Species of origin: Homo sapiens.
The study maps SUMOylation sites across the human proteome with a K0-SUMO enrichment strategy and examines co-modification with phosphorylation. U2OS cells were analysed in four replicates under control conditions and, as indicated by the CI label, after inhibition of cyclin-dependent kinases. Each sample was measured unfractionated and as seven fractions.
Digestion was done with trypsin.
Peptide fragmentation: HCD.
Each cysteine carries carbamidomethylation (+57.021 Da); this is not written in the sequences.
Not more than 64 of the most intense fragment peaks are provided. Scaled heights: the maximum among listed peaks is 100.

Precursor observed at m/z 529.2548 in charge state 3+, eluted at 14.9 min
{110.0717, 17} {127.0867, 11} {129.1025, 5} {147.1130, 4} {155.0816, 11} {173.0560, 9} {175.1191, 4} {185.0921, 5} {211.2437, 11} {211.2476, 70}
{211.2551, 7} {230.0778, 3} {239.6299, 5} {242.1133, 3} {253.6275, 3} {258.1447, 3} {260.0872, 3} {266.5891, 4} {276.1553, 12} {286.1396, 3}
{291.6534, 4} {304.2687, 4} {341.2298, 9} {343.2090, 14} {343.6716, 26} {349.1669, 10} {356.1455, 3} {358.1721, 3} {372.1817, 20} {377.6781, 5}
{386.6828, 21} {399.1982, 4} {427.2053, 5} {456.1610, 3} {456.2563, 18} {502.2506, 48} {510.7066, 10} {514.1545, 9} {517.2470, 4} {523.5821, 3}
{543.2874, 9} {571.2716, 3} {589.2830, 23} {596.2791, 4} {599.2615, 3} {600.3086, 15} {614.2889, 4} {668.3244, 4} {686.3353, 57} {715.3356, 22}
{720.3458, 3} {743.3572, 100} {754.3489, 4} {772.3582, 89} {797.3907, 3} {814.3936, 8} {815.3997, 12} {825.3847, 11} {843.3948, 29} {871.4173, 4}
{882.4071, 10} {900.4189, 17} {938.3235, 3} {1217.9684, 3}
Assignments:
  147.1130 y1 +K
  276.1553 y2 +E
  502.2506 y4 +PE
  589.2830 y5 +S
  686.3353 y6 +P
  343.6716 y6(2+)
  743.3572 y7 +G
  372.1817 y7(2+)
  814.3936 y8 +A
  871.4173 y9 +G
  341.2298 b3 +RLA
  456.2563 b4 +D
  543.2874 b5 +S
  600.3086 b6 +G
  715.3356 b7 +D
  358.1721 b7(2+)
  772.3582 b8 +G
  386.6828 b8(2+)
  843.3948 b9 +A
  900.4189 b10 +G
  129.1025 y1-H2O
  258.1447 y2-H2O
  571.2716 y5-H2O
  286.1396 y5-H2O(2+)
  668.3244 y6-H2O
  427.2053 y9-H2O(2+)
  127.0867 b2-NH3(2+)
  291.6534 b6-H2O(2+)
  349.1669 b7-H2O(2+)
  754.3489 b8-H2O
  377.6781 b8-H2O(2+)
  825.3847 b9-H2O
  882.4071 b10-H2O
  815.3997 a9
  523.5821 p-NH3(3+)
  155.0816 int GP
  173.0560 int GD
  185.0921 int PS
  230.0778 int GDG
  242.1133 int GPS
  260.0872 int DSG
  356.1455 int PEE
Match: RLADSGDGAGPSPEEK 99%
PTMs: none; Precursor error: +2.9 ppm; Matched intensity: 78%; Bonds covered: 12 of 15; Source protein: G-patch domain and KOW motifs-containing protein (GPKOW, Q92917); Taxon: Homo sapiens; Precursor neutral mass: 1584.743 Da; Order not fixed by the main ion series: R1-A3, P13-E14